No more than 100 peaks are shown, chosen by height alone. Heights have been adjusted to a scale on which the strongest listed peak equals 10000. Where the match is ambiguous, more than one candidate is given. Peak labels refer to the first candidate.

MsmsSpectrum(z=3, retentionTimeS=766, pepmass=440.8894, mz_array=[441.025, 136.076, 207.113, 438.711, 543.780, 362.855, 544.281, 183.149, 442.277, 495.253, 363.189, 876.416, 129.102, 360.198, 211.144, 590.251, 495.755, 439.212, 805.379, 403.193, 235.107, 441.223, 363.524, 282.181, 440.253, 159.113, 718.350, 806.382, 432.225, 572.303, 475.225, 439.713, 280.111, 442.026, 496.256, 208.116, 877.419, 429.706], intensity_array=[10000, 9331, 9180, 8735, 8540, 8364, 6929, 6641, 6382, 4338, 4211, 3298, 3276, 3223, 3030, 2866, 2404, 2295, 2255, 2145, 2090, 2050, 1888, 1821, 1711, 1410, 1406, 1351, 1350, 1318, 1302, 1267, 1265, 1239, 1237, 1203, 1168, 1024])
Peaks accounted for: 136.076 imm(Y); 207.113 a2; 438.711 y8^2; 543.780 y10^2; 362.855 y10^3; 544.281 y10^2 isotope; 183.149 int PL-CO; 495.253 y9^2; 363.189 y10^3 isotope; 876.416 y8; 360.198 y3; 211.144 int PL; 590.251 y5; 495.755 y9^2 isotope; 439.212 y8^2 isotope; 805.379 y7; 403.193 y7^2; 235.107 b2; 363.524 y10^3 2nd isotope; 282.181 int PLA; 718.350 y6; 806.382 y7 isotope; 475.225 y4; 439.713 y8^2 2nd isotope; 496.256 y9^2 2nd isotope; 208.116 a2 isotope; 877.419 y8 isotope; 429.706 y8-H2O^2
Top hit: AYPLASKDDQGR
Conf.: secure
Not ruled out: none in contention
Modified residues: none | Precursor error: -0.5 ppm | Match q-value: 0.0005 | Precursor neutral mass: 1319.646 Da | Residues whose order the peaks leave open: A1-Y2, Q10-R12

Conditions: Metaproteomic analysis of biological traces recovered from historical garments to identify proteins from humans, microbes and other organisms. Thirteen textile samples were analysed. Sample details: material: biological traces on historical clothing; extract: SDS-PAGE single band, trypsin digest. Digest: trypsin. Mass spectrometer: Orbitrap Astral.